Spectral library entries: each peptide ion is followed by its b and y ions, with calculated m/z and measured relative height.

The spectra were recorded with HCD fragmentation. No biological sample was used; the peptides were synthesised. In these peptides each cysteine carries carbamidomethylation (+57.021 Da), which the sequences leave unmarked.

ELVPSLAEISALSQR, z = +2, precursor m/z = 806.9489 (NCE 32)
175.119	7	y(1)
243.134	61	b(2)
342.202	5	b(3)
390.210	10	y(3)
503.294	8	y(4)
574.331	21	y(5)
636.351	40	y(12)++
661.363	39	y(6)
685.886	4	y(13)++
774.447	29	y(7)
903.489	28	y(8)
974.527	45	y(9)
1087.611	18	y(10)
1174.643	20	y(11)
1271.695	100	y(12)

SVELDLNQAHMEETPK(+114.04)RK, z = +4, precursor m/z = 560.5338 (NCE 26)
147.113	3	y(1)
187.108	67	b(2)
316.150	23	b(3)
321.706	5	y(4)++
372.230	12	y(5)++
429.234	2	b(4)
436.751	4	y(6)++
447.563	2	y(10)+++
490.249	3	y(11)+++
528.263	20	y(12)+++
544.261	3	b(5)
565.958	31	y(13)+++
566.793	6	y(8)++
604.300	74	y(14)+++
635.322	21	y(9)++
641.995	86	y(15)+++
646.307	2	b(16)+++
670.841	32	y(10)++
685.009	100	y(16)+++
734.870	23	y(11)++
791.891	53	y(12)++
848.433	24	y(13)++
872.495	3	y(6)
905.947	65	y(14)++
962.489	4	y(15)++
1001.537	2	y(7)

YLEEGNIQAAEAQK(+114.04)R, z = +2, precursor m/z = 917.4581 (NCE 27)
175.119	9	y(1)
277.155	21	b(2)
406.197	14	b(3)
417.257	9	y(2)
535.240	9	b(4)
545.315	11	y(3)
592.261	4	b(5)
616.353	25	y(4)
621.831	2	y(10)++
650.342	4	y(11)++
706.304	13	b(6)
714.863	12	y(12)++
745.395	28	y(5)
779.384	19	y(13)++
816.432	48	y(6)
819.388	18	b(7)
835.926	5	y(14)++
887.469	67	y(7)
947.447	6	b(8)
1015.528	100	y(8)
1018.484	6	b(9)
1089.521	4	b(10)
1128.612	31	y(9)
1242.655	15	y(10)
1299.676	31	y(11)
1428.719	14	y(12)
1557.762	9	y(13)
1659.797	2	b(14)

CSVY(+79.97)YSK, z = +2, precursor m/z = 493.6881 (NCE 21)
147.113	16	y(1)
234.145	16	y(2)
248.070	42	b(2)
347.138	12	b(3)
370.157	10	y(5)++
397.208	22	y(3)
413.673	2	y(6)++
590.168	6	b(4)
640.238	84	y(4)
739.306	100	y(5)
753.231	3	b(5)
826.338	34	y(6)
840.263	8	b(6)

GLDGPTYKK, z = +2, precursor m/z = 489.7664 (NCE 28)
147.113	21	y(1)
171.113	37	b(2)
275.208	9	y(2)
286.140	17	b(3)
347.200	11	y(6)++
404.714	30	y(7)++
438.271	7	y(3)
461.256	9	y(8)++
539.319	4	y(4)
636.372	17	y(5)
693.393	53	y(6)
808.420	100	y(7)

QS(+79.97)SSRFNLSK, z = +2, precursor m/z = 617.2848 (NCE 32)
147.113	68	y(1)
234.145	100	y(2)
296.064	2	b(2)
347.229	17	y(3)
426.240	2	y(7)++
444.174	3	b(7)++
461.272	8	y(4)
469.756	15	y(8)++
544.232	4	b(9)++
851.473	10	y(7)
938.505	16	y(8)

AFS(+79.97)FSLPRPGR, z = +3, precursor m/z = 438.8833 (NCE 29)
175.119	15	y(1)
219.113	29	b(2)
291.677	46	y(5)++
329.193	22	y(3)
348.219	13	y(6)++
391.735	61	y(7)++
465.269	100	y(8)++
548.769	21	y(9)++
582.347	23	y(5)

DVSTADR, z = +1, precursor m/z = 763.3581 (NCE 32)
175.119	100	y(1)
215.103	12	b(2)
290.146	6	y(2)
302.135	5	b(3)
361.183	8	y(3)
462.231	5	y(4)
549.263	7	y(5)
648.331	98	y(6)

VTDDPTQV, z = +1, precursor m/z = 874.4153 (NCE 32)
201.123	30	b(2)
246.145	42	y(2)
316.150	8	b(3)
347.193	16	y(3)
431.177	62	b(4)
444.245	100	y(4)
528.230	16	b(5)
559.272	8	y(5)
629.278	17	b(6)
757.336	19	b(7)